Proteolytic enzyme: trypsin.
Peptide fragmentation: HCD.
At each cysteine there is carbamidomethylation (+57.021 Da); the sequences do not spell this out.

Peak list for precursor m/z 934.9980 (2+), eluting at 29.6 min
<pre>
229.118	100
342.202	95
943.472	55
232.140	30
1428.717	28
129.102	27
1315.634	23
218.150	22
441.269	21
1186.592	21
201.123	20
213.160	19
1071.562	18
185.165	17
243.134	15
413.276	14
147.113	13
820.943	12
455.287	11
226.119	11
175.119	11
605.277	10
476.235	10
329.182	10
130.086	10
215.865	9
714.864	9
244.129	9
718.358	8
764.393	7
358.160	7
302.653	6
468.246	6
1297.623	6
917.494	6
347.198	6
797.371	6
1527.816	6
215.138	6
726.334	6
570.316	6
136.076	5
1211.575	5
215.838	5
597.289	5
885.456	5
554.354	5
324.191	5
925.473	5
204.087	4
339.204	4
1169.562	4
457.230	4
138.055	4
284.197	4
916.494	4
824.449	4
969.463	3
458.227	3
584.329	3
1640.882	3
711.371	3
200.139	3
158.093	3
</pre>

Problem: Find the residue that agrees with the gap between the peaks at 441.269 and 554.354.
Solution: Gap of 113.085 observed, consistent with residue mass 113.084 for leucine or isoleucine (L/I).

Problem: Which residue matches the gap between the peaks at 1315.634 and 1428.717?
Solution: Peak-to-peak difference 113.083; matches leucine or isoleucine (L/I), residue mass 113.084.

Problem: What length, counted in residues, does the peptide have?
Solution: 16 residues.

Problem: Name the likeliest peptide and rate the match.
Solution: VELVLEDKPQIEEEAK (99%)

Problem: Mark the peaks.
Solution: y1 147.113 | y2 218.150 | y4 476.235 | y5 605.277 | y6 718.358 | y8 943.472 | y9 1071.562 | y10 1186.592 | y11 1315.634 | y12 1428.717 | y12(2+) 714.864 | y13(2+) 764.393 | y14 1640.882 | y14(2+) 820.943 | y15(2+) 885.456 | b2 229.118 | b3 342.202 | b4 441.269 | b5 554.354 | y1-18 129.102 | y1-17 130.086 | y2-18 200.139 | y3-18 329.182 | y4-18 458.227 | y10-17 1169.562 | y11-18 1297.623 | b3-18 324.191 | a2 201.123 | a4 413.276 | int(LV-28) 185.165 | int(LV) 213.160 | int(EL-28) 215.138 | int(PQ) 226.119 | int(EL) 243.134 | int(DK) 244.129 | int(PQI) 339.204 | int(LED) 358.160 | int(ELVL) 455.287 | int(VLED) 457.230 | int(PQIE) 468.246 | int(PQIEE) 597.289 | int(PQIEEE) 726.334

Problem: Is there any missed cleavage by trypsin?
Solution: The peptide contains none.

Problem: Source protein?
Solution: mRNA binding protein (EmuJ_000091800, A0A087VY13), residues 242 to 257.

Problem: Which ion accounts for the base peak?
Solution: Assignment for m/z 229.118: b2, i.e. the first 2 residues (VE), charge 1+.

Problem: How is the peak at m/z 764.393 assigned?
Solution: Peak at m/z 764.393, assigned y13(2+): the last 13 residues (VLEDKPQIEEEAK), charge 2+.